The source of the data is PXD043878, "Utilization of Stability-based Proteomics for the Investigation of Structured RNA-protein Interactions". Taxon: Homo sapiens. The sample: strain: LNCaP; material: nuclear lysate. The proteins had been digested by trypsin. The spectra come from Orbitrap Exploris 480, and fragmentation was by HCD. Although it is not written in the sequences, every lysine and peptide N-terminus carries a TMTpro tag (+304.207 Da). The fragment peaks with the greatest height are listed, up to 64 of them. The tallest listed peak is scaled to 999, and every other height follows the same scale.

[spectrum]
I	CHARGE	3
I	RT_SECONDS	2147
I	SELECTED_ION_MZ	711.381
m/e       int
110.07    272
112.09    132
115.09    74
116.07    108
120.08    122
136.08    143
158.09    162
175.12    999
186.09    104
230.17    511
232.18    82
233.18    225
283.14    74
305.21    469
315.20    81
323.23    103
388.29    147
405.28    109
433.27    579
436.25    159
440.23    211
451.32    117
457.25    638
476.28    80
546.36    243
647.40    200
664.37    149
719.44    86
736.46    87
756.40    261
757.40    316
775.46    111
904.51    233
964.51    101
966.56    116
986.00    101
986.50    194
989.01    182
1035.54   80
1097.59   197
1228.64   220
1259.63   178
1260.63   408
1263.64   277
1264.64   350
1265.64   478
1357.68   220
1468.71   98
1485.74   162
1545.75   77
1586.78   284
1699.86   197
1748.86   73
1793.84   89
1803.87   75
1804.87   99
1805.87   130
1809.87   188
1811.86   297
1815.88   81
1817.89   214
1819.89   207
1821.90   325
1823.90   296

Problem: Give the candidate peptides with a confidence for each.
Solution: QLTQEMMTEKER
Probability correct: 99%

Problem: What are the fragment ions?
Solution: [(112.09, "R-NH3 immonium"), (158.09, "y1-NH3"), (175.12, "y1"), (305.21, "cleaved tag"), (405.28, "a1"), (433.27, "b1"), (546.36, "b2"), (647.40, "b3"), (719.44, "y3-NH3"), (736.46, "y3"), (775.46, "b4"), (904.51, "b5"), (966.56, "y5"), (1035.54, "b6"), (1097.59, "y6"), (1228.64, "y7"), (1357.68, "y8"), (1468.71, "y9-NH3"), (1485.74, "y9"), (1586.78, "y10"), (1699.86, "y11")]

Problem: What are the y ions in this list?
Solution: y1, y3, y5, y6, y7, y8, y9, y10 and y11.

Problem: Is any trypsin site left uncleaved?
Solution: Total missed: 1 (after K10).

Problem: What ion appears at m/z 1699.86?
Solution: At m/z 1699.86 the ion is y11, which denotes the last 11 residues (LTQEMMTEKER), charge 1+.